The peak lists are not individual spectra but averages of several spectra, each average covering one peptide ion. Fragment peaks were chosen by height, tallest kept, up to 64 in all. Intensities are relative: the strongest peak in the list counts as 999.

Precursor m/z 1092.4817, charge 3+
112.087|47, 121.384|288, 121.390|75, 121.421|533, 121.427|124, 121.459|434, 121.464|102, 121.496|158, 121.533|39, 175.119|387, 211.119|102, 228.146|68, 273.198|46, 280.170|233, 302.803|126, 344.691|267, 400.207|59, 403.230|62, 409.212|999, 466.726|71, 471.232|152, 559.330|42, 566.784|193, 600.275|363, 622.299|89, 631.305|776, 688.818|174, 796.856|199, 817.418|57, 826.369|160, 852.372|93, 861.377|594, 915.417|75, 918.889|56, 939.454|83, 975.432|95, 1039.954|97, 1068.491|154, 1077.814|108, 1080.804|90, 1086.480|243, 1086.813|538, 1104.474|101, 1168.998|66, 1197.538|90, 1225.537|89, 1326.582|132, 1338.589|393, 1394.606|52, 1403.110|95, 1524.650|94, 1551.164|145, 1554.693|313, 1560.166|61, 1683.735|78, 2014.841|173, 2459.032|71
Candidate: ARNEEPEIEEELDESEDETVDEERVER (near certain, 99%)
Mods: none
Cleavages seen: 20 of 26
Order not fixed by the main ion series: A1-R2, N3-E4, P6-E7, S15-E16, T19-V20, V25-E26
Identified fragments: y1 = 175.119 | y3 = 403.230 | y4 = 559.330 | y4 2+ = 280.170 | y5 2+ = 344.691 | y6 = 817.418 | y6 2+ = 409.212 | y7 2+ = 466.726 | y9 2+ = 566.784 | y10 2+ = 631.305 | y11 2+ = 688.818 | y13 2+ = 796.856 | y14 2+ = 861.377 | y15 2+ = 918.889 | y16 2+ = 975.432 | y17 2+ = 1039.954 | y18 2+ = 1104.474 | y19 2+ = 1168.998 | y20 2+ = 1225.537 | y22 2+ = 1338.589 | y23 2+ = 1403.110 | y25 2+ = 1524.650 | b2 = 228.146 | b4 = 471.232 | b5 = 600.275 | b7 = 826.369 | b8 = 939.454 | b9 = 1068.491 | b10 = 1197.538 | b11 = 1326.582 | b13 = 1554.693 | b14 = 1683.735 | b17 = 2014.841 | b21 = 2459.032 | b26 2+ = 1551.164 | y6-H2O 2+ = 400.207 | y7-NH3 = 915.417 | y10-H2O 2+ = 622.299 | y14-H2O 2+ = 852.372 | y23-NH3 2+ = 1394.606 | b2-NH3 = 211.119 | parent-H2O 3+ = 1086.480 | parent-NH3 3+ = 1086.813 | immonium R-NH3 = 112.087

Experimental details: Species of origin: Escherichia coli. MS2 fragmentation method: HCD.